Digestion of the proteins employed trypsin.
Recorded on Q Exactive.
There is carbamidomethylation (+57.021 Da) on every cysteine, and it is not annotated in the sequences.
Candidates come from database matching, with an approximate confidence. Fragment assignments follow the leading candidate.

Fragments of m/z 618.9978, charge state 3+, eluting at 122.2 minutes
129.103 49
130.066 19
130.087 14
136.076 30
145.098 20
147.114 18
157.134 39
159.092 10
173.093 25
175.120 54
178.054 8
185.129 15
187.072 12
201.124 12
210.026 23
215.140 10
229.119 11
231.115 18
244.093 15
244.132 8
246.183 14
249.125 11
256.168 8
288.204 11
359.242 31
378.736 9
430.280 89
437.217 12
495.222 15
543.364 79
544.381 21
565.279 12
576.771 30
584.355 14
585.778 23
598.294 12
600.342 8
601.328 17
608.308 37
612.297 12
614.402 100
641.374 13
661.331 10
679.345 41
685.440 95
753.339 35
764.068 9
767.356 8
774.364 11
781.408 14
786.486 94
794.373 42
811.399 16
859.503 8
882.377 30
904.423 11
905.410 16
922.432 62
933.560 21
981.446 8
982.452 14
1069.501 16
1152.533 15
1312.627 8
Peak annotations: 175.120 y1 +R | 288.204 y2 +I | 359.242 y3 +A | 430.280 y4 +A | 543.364 y5 +I | 614.402 y6 +A | 685.440 y7 +A | 786.486 y8 +T | 933.560 y9 +F | 495.222 b5 | 608.308 b6 +L | 679.345 b7 +A | 794.373 b8 +D | 922.432 b9 +Q | 1069.501 b10 +F | 585.778 b11^2 +T | 1312.627 b13 +AA | 661.331 b7-H2O | 904.423 b9-H2O | 905.410 b9-NH3 | 1152.533 b11-H2O | 576.771 b11-H2O^2 | 612.297 b12-H2O^2 | 145.098 internal TA-CO | 157.134 internal AL-CO | 173.093 internal TA | 185.129 internal AL | 187.072 internal AD | 231.115 internal FT-H2O | 244.093 internal DQ | 244.132 internal TAA | 249.125 internal FT | 256.168 internal ALA
Sequence: KGDTALADQFTAAIAAIR plus a sodium ion in place of a proton (+21.982 Da), site not determined, probability 90%